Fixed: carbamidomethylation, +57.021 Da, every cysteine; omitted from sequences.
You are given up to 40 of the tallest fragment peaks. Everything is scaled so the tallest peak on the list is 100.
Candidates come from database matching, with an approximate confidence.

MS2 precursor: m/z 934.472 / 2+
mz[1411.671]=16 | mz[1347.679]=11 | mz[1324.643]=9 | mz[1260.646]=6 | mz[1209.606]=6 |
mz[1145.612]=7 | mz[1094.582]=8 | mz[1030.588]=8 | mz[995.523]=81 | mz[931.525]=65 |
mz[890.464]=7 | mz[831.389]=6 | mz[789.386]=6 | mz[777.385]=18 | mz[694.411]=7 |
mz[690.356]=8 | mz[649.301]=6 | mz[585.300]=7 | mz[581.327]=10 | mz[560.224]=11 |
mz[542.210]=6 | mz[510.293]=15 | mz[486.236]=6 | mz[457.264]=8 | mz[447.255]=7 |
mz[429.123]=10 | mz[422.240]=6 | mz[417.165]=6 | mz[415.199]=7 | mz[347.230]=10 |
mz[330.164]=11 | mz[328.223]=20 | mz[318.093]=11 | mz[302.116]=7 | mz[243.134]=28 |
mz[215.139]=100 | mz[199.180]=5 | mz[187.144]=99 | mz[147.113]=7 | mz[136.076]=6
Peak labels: 147.113 [y1 +K]; 347.230 [y3 +SL]; 510.293 [y4 +Y]; 581.327 [y5 +A]; 694.411 [y6 +L]; 995.523 [y9 +PGM[+15.9949]]; 1094.582 [y10 +V]; 1209.606 [y11 +D]; 1324.643 [y12 +N[+0.9840]]; 1411.671 [y13 +S]; 215.139 [b2 +TI]; 328.223 [b3 +L]; 457.264 [b4 +E]; 931.525 [y9-CH4SO]; 1030.588 [y10-CH4SO]; 1145.612 [y11-CH4SO]; 1260.646 [y12-CH4SO]; 1347.679 [y13-CH4SO]; 187.144 [a2]; 243.134 [internal LE]; 302.116 [internal PGM[+15.9949]]; 318.093 [internal SN[+0.9840]D]; 330.164 [internal LES]; 415.199 [internal PGM[+15.9949]L]; 486.236 [internal PGM[+15.9949]LA]; 649.301 [internal PGM[+15.9949]LAY]; 136.076 [immonium Y]
Interpretation: TILESN[+0.9840]DVPGM[+15.9949]LAYSLK
Posterior probability: 0.70
Could also be: TILESN[+0.9840]DVP[+15.9949]GMLAYSLK (confidence 0.30)
Same sequence; the site is what is uncertain.
Taxon: Homo sapiens
Neutral mass: 1866.929 Da

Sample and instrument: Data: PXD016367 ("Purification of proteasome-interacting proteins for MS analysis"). The biological material was derived from Homo sapiens. Sample conditions: strain: HCT116; material: cells; genotype: PSMD6-EGFP-3xFLAG knock-in (homozygous); treatment: formaldehyde cross-linking 0.2%; extract: anti-FLAG pull-down, FLAG peptide elution. Enzyme: trypsin. Mass spectrometer Q Exactive, fragmentation HCD.